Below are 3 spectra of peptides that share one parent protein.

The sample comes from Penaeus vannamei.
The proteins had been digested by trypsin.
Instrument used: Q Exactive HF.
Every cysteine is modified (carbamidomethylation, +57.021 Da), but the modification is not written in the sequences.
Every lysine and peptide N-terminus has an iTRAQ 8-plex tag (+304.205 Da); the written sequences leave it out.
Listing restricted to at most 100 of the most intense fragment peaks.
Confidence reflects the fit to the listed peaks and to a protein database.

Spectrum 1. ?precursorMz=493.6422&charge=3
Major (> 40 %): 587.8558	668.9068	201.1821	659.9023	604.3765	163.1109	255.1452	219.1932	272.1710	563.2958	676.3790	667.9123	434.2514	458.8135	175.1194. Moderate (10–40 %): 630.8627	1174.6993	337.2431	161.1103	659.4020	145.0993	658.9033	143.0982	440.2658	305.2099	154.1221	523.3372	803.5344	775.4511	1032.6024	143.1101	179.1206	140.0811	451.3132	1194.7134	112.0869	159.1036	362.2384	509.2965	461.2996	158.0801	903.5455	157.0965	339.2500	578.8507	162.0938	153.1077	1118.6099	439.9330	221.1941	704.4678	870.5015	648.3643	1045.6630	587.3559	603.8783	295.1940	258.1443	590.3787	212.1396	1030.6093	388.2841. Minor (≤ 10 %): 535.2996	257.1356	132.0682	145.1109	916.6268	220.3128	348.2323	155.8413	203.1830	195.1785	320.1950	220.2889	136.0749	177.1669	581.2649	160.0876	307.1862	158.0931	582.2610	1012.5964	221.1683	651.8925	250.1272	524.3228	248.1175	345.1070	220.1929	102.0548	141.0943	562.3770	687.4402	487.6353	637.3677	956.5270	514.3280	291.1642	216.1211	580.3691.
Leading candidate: EELVKPR
Chance of being right: 99%
Fragment assignments:
m/z 175.12: y1
m/z 272.17: y2
m/z 704.47: y3
m/z 803.53: y4
m/z 916.63: y5
m/z 458.81: y5²⁺
m/z 1045.66: y6
m/z 523.34: y6²⁺
m/z 434.25: b1
m/z 563.30: b2
m/z 676.38: b3
m/z 775.45: b4
m/z 604.38: b5²⁺
m/z 158.09: y1-NH3
m/z 255.15: y2-NH3
m/z 687.44: y3-NH3
m/z 514.33: y6-H2O²⁺
m/z 535.30: a2
m/z 487.64: parent-H2O³⁺
m/z 102.05: E immonium
m/z 112.09: R-NH3 immonium
m/z 305.21: cleaved tag

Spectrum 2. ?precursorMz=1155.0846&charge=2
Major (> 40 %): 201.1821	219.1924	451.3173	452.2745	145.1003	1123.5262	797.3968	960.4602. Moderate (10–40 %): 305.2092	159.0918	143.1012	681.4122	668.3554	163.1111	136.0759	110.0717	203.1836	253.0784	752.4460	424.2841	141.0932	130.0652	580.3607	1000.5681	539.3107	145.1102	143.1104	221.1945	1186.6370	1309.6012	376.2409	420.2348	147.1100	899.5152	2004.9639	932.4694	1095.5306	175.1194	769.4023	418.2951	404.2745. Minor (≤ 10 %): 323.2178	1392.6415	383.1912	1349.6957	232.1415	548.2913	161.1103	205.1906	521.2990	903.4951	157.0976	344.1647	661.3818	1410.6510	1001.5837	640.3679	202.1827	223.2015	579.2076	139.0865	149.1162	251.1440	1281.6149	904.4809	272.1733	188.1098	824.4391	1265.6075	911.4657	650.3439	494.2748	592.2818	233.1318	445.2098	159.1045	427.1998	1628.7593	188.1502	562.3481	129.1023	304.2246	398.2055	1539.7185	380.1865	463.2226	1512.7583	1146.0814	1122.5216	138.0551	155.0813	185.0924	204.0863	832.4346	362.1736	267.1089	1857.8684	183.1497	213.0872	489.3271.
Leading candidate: FSEEYYWTFATEK
Chance of being right: 99%
Fragment assignments:
m/z 451.32: y1
m/z 580.36: y2
m/z 681.41: y3
m/z 752.45: y4
m/z 899.52: y5
m/z 1000.57: y6
m/z 1186.64: y7
m/z 1349.70: y8
m/z 1512.76: y9
m/z 1857.87: y12
m/z 452.27: b1
m/z 539.31: b2
m/z 668.36: b3
m/z 797.40: b4
m/z 960.46: b5
m/z 1123.53: b6
m/z 1309.60: b7
m/z 1410.65: b8
m/z 1628.76: b10
m/z 562.35: y2-H2O
m/z 521.30: b2-H2O
m/z 650.34: b3-H2O
m/z 1392.64: b8-H2O
m/z 1539.72: b9-H2O
m/z 424.28: a1
m/z 640.37: a3
m/z 769.40: a4
m/z 932.47: a5
m/z 1095.53: a6
m/z 1281.61: a7
m/z 1146.08: parent-H2O²⁺
m/z 136.08: Y immonium
m/z 159.09: W immonium

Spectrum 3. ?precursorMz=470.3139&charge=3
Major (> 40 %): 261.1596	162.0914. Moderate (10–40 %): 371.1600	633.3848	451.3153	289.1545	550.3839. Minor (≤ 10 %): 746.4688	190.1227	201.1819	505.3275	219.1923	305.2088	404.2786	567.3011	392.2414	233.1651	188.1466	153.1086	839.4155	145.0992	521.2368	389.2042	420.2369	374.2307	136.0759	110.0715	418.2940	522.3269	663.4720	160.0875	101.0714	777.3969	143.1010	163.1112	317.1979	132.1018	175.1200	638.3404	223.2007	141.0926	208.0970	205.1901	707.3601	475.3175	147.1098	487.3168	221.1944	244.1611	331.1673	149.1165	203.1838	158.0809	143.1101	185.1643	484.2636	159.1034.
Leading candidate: SLQLIVK
Chance of being right: 99%
Fragment assignments:
m/z 451.32: y1
m/z 550.38: y2
m/z 663.47: y3
m/z 392.24: b1
m/z 505.33: b2
m/z 633.38: b3
m/z 746.47: b4
m/z 487.32: b2-H2O
m/z 101.07: Q immonium
m/z 305.21: cleaved tag

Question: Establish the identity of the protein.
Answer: 8-lipoxygenase (C7M84_000463, A0A423TWI3).

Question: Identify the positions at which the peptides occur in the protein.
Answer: SLQLIVK (4-10), FSEEYYWTFATEK (195-207), EELVKPR (526-532).

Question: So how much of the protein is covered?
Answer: Residue count: 27 covered of 682 total (4%).